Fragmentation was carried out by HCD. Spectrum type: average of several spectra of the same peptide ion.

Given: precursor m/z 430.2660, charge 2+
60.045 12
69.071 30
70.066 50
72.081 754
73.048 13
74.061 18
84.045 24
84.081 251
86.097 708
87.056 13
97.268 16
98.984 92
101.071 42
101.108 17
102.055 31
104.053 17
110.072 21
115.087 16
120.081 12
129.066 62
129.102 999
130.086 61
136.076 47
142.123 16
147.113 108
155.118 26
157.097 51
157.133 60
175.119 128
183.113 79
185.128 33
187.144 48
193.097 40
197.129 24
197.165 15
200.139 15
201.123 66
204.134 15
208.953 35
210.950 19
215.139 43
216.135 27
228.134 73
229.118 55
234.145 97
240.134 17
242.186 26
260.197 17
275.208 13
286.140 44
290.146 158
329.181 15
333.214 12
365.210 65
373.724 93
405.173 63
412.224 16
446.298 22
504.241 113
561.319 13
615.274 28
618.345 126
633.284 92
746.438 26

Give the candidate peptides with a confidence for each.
{"IKGDLVSK": 0.99}

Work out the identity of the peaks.
  60.05 immonium S
  72.08 immonium V
  84.08 immonium K-NH3
  86.10 immonium L/I
  101.11 immonium K
  129.10 y1-H2O
  130.09 y1-NH3
  147.11 y1
  201.12 int DL-CO
  215.14 y4-NH3 2+
  216.14 y2-H2O
  229.12 int DL
  234.15 y2
  242.19 b2
  286.14 int GDL
  333.21 y3
  365.21 y7-NH3 2+
  373.72 y7 2+
  446.30 y4
  561.32 y5
  618.35 y6
  746.44 y7

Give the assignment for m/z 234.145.
The peak at m/z 234.145 is the ion y2, which here means the last 2 residues (SK), charge 1+.

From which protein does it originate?
3-phosphoshikimate 1-carboxyvinyltransferase (aroA, P0A6D3), residues 191 to 198.

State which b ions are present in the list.
b2.